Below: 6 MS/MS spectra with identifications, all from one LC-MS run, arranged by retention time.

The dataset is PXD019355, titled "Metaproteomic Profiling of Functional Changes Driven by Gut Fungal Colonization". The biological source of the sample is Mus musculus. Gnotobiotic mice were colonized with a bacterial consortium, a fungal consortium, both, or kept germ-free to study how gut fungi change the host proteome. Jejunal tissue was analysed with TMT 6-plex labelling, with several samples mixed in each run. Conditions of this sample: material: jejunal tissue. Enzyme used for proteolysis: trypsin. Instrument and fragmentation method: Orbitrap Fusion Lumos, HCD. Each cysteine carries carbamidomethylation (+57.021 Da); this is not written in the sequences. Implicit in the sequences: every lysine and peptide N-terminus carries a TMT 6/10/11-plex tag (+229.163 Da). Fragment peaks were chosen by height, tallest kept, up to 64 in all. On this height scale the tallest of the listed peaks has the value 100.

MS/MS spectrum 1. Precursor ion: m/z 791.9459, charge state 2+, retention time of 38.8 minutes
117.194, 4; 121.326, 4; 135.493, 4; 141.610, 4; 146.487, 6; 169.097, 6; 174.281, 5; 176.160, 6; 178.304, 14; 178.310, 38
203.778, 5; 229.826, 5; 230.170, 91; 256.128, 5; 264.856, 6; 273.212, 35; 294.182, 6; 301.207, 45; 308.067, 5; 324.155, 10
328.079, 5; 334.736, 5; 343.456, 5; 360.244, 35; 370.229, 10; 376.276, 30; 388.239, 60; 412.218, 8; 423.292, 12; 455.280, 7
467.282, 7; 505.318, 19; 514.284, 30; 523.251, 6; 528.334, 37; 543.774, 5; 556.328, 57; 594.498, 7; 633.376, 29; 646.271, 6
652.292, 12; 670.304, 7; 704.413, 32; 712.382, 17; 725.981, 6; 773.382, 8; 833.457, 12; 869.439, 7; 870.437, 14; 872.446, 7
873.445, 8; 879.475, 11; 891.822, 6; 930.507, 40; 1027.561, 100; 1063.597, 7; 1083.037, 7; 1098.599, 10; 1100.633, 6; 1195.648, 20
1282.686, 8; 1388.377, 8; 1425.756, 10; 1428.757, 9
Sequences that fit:
1) ASPAPPEAQEK: 0.99
Matched intensity: 72%; Protein's organism: Mus musculus
What each peak is:
376.276  y1
505.318  y2
633.376  y3
704.413  y4
833.457  y5
930.507  y6
1027.561  y7
514.284  y7^2
1098.599  y8
1195.648  y9
1282.686  y10
301.207  b1
388.239  b2
556.328  b4
879.475  b7
370.229  b2-H2O
467.282  b3-H2O
273.212  a1
360.244  a2
528.334  a4
169.097  internal PA
256.128  internal SPA
324.155  internal PPE
523.251  internal PPEAQ
652.292  internal PPEAQE
230.170  tag ion

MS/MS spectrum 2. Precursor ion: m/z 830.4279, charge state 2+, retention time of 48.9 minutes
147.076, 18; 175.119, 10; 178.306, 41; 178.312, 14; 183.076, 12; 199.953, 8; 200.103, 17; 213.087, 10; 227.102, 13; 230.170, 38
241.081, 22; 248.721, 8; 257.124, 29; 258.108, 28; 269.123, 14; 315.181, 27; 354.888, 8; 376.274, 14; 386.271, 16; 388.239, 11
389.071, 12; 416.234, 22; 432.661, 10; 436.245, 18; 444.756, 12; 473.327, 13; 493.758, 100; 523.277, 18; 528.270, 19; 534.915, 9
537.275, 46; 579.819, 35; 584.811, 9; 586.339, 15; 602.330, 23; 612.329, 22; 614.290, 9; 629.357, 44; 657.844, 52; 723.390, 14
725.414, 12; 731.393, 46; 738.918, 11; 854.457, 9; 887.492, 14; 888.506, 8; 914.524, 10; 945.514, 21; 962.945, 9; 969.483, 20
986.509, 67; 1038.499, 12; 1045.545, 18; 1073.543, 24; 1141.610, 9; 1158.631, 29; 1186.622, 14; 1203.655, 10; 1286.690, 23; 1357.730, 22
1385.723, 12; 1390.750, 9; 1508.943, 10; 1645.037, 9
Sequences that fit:
1) RQDLEDSLQAQQ: 0.99
Matched intensity: 50%; Protein's organism: Mus musculus
What each peak is:
147.076  y1
386.271  b1
629.357  b3
986.509  b6
493.758  b6^2
1073.543  b7
537.275  b7^2
1186.622  b8
657.844  b9^2
1385.723  b10
257.124  y2-H2O
258.108  y2-NH3
612.329  b3-NH3
725.414  b4-NH3
854.457  b5-NH3
969.483  b6-NH3
528.270  b7-H2O^2
584.811  b8-H2O^2
1045.545  a7
1158.631  a8
1357.730  a10
230.170  tag ion

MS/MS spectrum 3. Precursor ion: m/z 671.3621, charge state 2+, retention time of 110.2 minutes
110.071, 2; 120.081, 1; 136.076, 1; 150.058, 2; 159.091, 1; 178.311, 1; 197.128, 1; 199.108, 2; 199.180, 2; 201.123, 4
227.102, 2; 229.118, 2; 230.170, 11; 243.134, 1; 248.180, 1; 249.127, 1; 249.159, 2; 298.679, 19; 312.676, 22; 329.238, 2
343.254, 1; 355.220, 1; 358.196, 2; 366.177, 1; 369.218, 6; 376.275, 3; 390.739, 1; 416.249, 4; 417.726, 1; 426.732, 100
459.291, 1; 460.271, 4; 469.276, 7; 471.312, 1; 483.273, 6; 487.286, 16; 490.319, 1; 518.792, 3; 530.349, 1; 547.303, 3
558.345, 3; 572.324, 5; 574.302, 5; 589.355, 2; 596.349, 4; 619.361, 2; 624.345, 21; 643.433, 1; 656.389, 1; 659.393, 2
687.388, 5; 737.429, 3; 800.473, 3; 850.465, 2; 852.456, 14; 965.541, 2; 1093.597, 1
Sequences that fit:
1) WAHLDIAGVM: 0.99
Matched intensity: 66%; Protein's organism: Mus musculus
What each peak is:
150.058  y1
249.127  y2
416.249  b1
487.286  b2
624.345  b3
737.429  b4
852.456  b5
426.732  b5^2
965.541  b6
483.273  b6^2
518.792  b7^2
1093.597  b8
547.303  b8^2
469.276  b2-H2O
417.726  b5-H2O^2
459.291  a2
596.349  a3
201.123  internal LD-CO
229.118  internal LD
366.177  internal HLD
110.071  immonium H
159.091  immonium W
230.170  tag ion

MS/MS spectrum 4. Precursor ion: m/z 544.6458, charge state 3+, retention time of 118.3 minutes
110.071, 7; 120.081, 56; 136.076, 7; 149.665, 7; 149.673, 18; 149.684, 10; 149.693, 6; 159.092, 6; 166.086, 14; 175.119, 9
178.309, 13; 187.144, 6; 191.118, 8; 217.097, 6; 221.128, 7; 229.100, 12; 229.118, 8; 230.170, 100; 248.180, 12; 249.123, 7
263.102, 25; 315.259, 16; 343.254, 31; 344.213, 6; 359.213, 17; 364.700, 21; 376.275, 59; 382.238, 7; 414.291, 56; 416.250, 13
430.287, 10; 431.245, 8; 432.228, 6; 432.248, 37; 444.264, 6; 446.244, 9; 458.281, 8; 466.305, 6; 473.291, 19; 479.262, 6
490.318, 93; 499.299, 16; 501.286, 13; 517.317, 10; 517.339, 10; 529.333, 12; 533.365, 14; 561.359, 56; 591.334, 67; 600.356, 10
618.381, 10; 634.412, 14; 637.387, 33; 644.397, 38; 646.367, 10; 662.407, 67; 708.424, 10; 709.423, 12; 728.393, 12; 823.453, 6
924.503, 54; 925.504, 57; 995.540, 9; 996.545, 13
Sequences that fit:
1) LAFTFDAFNK: 0.99
Matched intensity: 62%; Protein's organism: Mus musculus
What each peak is:
376.275  y1
490.318  y2
637.387  y3
708.424  y4
823.453  y5
343.254  b1
414.291  b2
561.359  b3
662.407  b4
924.503  b6
995.540  b7
473.291  y2-NH3
644.397  b4-H2O
315.259  a1
533.365  a3
634.412  a4
221.128  internal FT-CO
249.123  internal FT
263.102  internal FD
120.081  immonium F
230.170  tag ion
925.504  b6 13C

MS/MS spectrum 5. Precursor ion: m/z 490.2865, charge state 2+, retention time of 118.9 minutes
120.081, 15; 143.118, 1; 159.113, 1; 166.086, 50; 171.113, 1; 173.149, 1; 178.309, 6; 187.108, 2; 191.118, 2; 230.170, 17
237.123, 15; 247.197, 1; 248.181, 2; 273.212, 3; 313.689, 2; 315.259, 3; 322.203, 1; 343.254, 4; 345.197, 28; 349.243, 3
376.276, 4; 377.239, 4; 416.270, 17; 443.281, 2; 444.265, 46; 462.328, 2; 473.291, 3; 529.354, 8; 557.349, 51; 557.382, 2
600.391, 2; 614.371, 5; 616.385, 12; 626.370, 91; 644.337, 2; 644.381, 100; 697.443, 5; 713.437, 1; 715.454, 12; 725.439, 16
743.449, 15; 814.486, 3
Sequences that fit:
1) DVLSVAF: 0.98
Matched intensity: 90%; Protein's organism: Mus musculus
What each peak is:
166.086  y1
237.123  y2
345.197  b1
444.265  b2
557.349  b3
644.381  b4
743.449  b5
814.486  b6
626.370  b4-H2O
725.439  b5-H2O
416.270  a2
529.354  a3
616.385  a4
715.454  a5
143.118  internal VA-CO
159.113  internal SV-CO
171.113  internal VA
187.108  internal SV
120.081  immonium F
230.170  tag ion

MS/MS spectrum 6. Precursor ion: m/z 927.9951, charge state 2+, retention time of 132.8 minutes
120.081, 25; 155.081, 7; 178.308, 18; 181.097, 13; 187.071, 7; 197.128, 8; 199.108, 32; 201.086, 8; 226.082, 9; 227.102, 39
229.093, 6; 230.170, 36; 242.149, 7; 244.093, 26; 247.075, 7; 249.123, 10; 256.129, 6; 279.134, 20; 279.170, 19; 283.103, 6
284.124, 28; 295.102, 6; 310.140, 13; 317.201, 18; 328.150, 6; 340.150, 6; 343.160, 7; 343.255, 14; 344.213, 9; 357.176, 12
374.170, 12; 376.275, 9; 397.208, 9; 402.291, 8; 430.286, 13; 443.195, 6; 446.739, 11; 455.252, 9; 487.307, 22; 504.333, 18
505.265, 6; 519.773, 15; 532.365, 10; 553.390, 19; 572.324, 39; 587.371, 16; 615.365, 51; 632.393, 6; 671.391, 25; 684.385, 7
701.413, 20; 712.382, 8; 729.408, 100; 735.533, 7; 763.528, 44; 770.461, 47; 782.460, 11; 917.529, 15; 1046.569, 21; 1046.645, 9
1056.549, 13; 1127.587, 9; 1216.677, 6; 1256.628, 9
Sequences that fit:
1) NIDVVFELGVNFPY: 0.99
Matched intensity: 23%; Protein's organism: Mus musculus
What each peak is:
279.134  y2
344.213  b1
572.324  b3
671.391  b4
770.461  b5
917.529  b6
1046.569  b7
1216.677  b9
120.081  immonium F
230.170  tag ion